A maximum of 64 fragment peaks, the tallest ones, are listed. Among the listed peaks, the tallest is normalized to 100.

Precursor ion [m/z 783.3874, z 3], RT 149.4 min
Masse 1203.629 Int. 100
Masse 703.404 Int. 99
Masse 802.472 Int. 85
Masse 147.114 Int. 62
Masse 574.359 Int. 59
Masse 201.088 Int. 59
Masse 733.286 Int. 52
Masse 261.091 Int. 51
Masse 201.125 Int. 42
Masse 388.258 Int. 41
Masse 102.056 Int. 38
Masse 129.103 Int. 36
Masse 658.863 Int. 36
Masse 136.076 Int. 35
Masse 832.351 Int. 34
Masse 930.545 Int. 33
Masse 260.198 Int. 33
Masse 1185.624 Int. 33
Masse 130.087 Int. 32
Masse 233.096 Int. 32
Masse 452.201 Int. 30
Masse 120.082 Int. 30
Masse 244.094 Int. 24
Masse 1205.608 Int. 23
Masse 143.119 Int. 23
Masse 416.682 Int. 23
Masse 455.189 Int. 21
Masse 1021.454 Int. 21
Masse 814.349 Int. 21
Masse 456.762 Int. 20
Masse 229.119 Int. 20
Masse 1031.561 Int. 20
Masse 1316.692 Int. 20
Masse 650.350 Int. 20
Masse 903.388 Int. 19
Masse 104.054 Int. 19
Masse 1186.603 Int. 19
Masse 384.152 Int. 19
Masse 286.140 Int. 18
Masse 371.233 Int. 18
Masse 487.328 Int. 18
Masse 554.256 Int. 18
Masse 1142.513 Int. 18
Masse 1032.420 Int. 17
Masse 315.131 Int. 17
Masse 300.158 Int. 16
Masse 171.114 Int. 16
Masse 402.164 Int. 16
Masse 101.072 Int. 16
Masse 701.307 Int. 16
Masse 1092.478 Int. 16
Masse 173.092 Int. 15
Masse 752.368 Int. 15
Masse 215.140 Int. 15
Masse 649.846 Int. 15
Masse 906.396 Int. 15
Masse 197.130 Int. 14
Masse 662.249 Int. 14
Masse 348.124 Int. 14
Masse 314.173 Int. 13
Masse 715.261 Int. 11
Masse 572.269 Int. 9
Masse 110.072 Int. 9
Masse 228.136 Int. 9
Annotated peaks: 101.072 (imm Q), 102.056 (imm E), 104.054 (imm M), 129.103 (y1-H2O), 130.087 (y1-NH3), 143.119 (internal-AV-CO), 147.114 (y1), 171.114 (internal-AV), 173.092 (internal-AE-CO), 201.088 (internal-AE), 201.125 (internal-LN(+0.98)-CO), 228.136 (internal-QV), 229.119 (internal-LN(+0.98)), 233.096 (a2), 244.094 (internal-DQ), 260.198 (y2), 261.091 (b2), 286.140 (internal-LN(+0.98)G), 300.158 (internal-VAE), 314.173 (internal-AEL), 315.131 (internal-ADQ), 348.124 (b3), 371.233 (y3-NH3), 388.258 (y3), 402.164 (internal-SADQ), 456.762 (y8-H2O 2+), 487.328 (y4), 574.359 (y5), 650.350 (y12-NH3 2+), 658.863 (y12 2+), 662.249 (b6), 703.404 (y6), 733.286 (b7), 802.472 (y7), 814.349 (b8-H2O), 832.351 (b8), 903.388 (b9), 1185.624 (y11-H2O), 1186.603 (y11-NH3), 1203.629 (y11)
Potential peptides:
1. MESADQAVAELN(+0.98)GTQVESVQLK (confident)
Modified residues: deamidation on N12; Molecular formula: C97H162N26O39S; Precursor mass error: +8.1 ppm; Explained intensity: 74%; Organism: Homo sapiens; Neutral mass: 2347.140 Da; Order not fixed by the main ion series: M1-E2, A4-Q6, N12-Q15

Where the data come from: The sample analysed here came from Homo sapiens. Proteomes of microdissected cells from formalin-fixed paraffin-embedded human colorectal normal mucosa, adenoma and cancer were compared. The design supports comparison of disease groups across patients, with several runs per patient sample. Recorded for this sample: material: colorectal tissue, microdissected cells (FFPE); clinical group: adenoma. Peptides were generated by digestion with trypsin. Precursor fragmentation: HCD.